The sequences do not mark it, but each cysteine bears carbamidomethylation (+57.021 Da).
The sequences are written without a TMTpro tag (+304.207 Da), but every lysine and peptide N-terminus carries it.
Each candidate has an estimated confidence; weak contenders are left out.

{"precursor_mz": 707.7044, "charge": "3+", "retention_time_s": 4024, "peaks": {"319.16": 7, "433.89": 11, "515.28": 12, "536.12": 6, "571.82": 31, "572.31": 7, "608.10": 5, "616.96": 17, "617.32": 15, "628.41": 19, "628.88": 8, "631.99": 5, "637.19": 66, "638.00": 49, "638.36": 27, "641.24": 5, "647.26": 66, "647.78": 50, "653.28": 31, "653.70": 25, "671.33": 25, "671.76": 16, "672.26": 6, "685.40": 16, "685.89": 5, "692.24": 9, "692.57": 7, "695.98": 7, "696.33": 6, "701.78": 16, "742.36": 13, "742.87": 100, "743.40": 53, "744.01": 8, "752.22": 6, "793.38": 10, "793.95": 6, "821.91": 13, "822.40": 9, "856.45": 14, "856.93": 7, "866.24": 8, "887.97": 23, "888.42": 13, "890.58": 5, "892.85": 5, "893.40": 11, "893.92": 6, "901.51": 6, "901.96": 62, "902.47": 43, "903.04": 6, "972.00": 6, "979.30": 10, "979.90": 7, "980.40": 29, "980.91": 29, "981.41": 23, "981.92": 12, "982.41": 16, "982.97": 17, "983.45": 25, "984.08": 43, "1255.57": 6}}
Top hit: KEYILNDTGCHY
Conf.: confident
PTMs: only the fixed ones | Elemental formula: C82[13C]14H147N19[15N]4O28S | Calculated mass: 2120.0858 Da | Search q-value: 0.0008 | Measured neutral mass: 2120.091 Da | Specificity: one end was not made by the enzyme | Stretches of unproven order: K1-E2
Ions assigned: 319.16 is y2 | 536.12 is y4 | 637.19 is y5 | 752.22 is y6 | 866.24 is y7 | 979.30 is y8 | 1255.57 is y10 | 515.28 is b3++ | 571.82 is b4++ | 685.40 is b6++ | 742.87 is b7++ | 793.38 is b8++ | 821.91 is b9++ | 901.96 is b10++ | 647.78 is b11+++ | 433.89 is y7++ or b2++ | 628.41 is y10++ or b5++ | 701.78 is parent-H2O+++

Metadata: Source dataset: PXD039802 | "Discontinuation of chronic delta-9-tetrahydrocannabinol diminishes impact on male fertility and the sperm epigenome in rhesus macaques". The biological source of the sample is Macaca mulatta. Conditions of this sample: run type: fraction series; material: seminal fluid; mixed conditions: pre-THC, moderate THC, heavy THC and post-discontinuation samples plus pooled reference. Digestion protease: trypsin. Instrument used: Orbitrap Fusion. Low-resolution MS/MS; allow 0.5 m/z on fragment masses.